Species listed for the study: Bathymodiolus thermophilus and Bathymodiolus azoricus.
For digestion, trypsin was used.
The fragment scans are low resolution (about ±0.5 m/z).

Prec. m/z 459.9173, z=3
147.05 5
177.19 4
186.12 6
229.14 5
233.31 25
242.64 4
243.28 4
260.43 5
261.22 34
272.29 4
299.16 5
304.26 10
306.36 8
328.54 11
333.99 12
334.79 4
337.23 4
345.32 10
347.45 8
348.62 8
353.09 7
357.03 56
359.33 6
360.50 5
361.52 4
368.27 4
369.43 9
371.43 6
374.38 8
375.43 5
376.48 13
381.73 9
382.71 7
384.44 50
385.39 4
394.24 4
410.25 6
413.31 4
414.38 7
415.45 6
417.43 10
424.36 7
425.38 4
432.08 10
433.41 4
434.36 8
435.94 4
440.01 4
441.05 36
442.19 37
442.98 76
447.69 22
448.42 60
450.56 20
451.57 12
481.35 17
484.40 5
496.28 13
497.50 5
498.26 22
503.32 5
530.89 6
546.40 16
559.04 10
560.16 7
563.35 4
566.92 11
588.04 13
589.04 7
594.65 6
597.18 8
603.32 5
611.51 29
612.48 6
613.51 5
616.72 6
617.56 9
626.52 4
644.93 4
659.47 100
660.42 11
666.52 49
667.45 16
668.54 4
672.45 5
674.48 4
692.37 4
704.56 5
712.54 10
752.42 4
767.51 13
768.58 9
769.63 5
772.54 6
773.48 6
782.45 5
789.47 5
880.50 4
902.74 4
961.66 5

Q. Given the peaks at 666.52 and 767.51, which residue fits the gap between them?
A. Gap 100.99: threonine (T), residue mass 101.05.

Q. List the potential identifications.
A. ANNVVITGLDSFK
Certainty: high
Also possible: none in contention

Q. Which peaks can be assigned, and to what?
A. 357.03 = b(7)++ | 384.44 = y(7)++ | 666.52 = y(6) | 442.19 = b(9)++ | 441.05 = y(8)++ | 611.51 = b(6) | 498.26 = b(5) | 481.35 = b(5)-NH3 or y(9)-H2O++ | 667.45 = y(6) iso1 | 588.04 = y(11)-H2O++ | 767.51 = y(7) | 496.28 = y(4) | 376.48 = b(8)-H2O++ | 333.99 = y(6)++ | 712.54 = b(7) | 768.58 = y(7) iso1 | 597.18 = y(11)++ | 306.36 = b(6)++ | 612.48 = b(6) iso1 | 186.12 = b(2) | 880.50 = y(8)